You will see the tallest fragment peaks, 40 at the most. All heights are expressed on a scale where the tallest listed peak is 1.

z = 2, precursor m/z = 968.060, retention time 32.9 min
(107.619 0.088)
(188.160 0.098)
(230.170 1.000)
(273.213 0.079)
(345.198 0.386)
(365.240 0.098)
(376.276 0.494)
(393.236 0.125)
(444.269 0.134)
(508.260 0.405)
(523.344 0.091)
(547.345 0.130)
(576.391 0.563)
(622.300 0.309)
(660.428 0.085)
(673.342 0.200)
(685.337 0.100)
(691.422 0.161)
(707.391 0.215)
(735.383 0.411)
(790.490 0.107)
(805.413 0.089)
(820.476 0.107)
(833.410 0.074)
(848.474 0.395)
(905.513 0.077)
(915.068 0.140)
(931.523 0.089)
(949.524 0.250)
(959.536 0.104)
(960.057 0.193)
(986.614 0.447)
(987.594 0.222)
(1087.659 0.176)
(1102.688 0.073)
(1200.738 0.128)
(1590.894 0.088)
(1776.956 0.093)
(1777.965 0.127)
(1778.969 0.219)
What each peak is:
  230.17 cleaved tag
  365.24 a1+
  376.28 y1+
  393.24 b1+
  508.26 b2+
  576.39 y3+
  622.30 b3+
  691.42 y4+
  707.39 a4+
  735.38 b4+
  790.49 y5+
  820.48 a5+
  848.47 b5+
  931.52 b6-H2O+
  949.52 b6+
  959.54 prec-NH3++
  986.61 y7+
  1087.66 y8+
  1200.74 y9+
Top hit: (tmt)-YDNLITPVVDSLK(tmt) - secure
Mods: a TMT 6/10/11-plex tag on the N-terminus and a TMT 6/10/11-plex tag on K13 | Molecular formula: C83[13C]8H149N17[15N]2O26 | Bonds covered: 10 of 12 | Neutral mass: 1934.105 Da

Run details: Species sampled: Gallus gallus. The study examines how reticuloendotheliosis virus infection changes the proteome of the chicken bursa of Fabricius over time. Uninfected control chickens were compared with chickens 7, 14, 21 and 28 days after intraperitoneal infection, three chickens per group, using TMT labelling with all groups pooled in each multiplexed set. Conditions of this sample: strain: specific-pathogen-free chicken; material: bursa of Fabricius; fraction: 5. The peptides come from proteins digested with trypsin. Tandem mass spectra were obtained on Q Exactive Plus by means of HCD fragmentation.